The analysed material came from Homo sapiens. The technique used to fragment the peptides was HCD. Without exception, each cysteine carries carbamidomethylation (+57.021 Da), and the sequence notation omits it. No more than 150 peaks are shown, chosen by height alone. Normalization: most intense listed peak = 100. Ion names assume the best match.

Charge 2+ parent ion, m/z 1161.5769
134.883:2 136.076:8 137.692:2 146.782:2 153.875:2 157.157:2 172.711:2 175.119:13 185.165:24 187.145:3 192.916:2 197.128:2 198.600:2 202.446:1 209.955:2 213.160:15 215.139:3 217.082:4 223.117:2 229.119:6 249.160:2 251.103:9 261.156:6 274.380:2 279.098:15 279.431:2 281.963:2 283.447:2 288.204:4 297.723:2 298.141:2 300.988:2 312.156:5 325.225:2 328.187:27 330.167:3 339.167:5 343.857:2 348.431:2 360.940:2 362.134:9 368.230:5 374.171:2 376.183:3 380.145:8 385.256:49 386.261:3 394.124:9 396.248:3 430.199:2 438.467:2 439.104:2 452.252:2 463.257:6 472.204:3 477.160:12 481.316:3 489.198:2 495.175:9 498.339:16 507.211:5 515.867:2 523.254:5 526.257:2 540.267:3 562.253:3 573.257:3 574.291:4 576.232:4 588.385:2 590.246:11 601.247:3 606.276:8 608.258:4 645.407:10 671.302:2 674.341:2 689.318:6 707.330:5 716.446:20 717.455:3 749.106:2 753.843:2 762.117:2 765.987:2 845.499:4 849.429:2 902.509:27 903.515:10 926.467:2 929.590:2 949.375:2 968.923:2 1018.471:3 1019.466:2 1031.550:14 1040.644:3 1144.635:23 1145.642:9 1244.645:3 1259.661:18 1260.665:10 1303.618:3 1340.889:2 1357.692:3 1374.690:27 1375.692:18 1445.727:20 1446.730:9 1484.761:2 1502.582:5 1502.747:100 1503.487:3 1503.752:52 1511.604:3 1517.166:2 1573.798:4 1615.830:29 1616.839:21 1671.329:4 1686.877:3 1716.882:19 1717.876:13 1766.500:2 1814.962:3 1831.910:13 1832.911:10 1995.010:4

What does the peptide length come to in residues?
21 residues long.

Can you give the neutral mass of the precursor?
2321.139 Da, calculated as (m/z − 1.00728) × 2.

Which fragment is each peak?
136.076 Y immonium, 175.119 y1+, 185.165 a2+, 187.145 int. TL-CO, 197.128 int. TL-H2O, 213.160 b2+, 215.139 int. TL, 217.082 int. DT, 229.119 int. LD, 251.103 int. DY-CO, 279.098 int. DY, 288.204 y2+, 312.156 int. DTL-H2O, 328.187 b3+, 330.167 int. DTL, 362.134 int. YDT-H2O, 368.230 y3-NH3+, 380.145 int. YDT, 385.256 y3+, 386.261 y3+ M+1, 394.124 int. DYD, 481.316 y4-NH3+, 495.175 int. DYDT, 498.339 y4+, 507.211 int. LDYD, 606.276 b5+, 645.407 y5+, 689.318 b6-H2O+, 707.330 b6+, 716.446 y6+, 717.455 y6+ M+1, 902.509 y8+, 903.515 y8+ M+1, 1031.550 y9+, 1144.635 y10+, 1145.642 y10+ M+1, 1259.661 y11+, 1260.665 y11+ M+1, 1374.690 y12+, 1375.692 y12+ M+1, 1445.727 y13+, 1446.730 y13+ M+1, 1502.747 y14+, 1503.752 y14+ M+1, 1615.830 y15+, 1616.839 y15+ M+1, 1716.882 y16+, 1717.876 y16+ M+1, 1831.910 y17+, 1832.911 y17+ M+1

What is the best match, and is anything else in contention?
- VLDYDTLGADDLEGEAFLPLR	99%

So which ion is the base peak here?
m/z 1502.747 corresponds to y14+, i.e. the last 14 residues (GADDLEGEAFLPLR), charge 1+.

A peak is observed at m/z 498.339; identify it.
Ion y4+ is the peak at m/z 498.339: the last 4 residues (LPLR), charge 1+.

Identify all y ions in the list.
y1, y2, y3, y4, y5, y6, y8, y9, y10, y11, y12, y13, y14, y15, y16 and y17.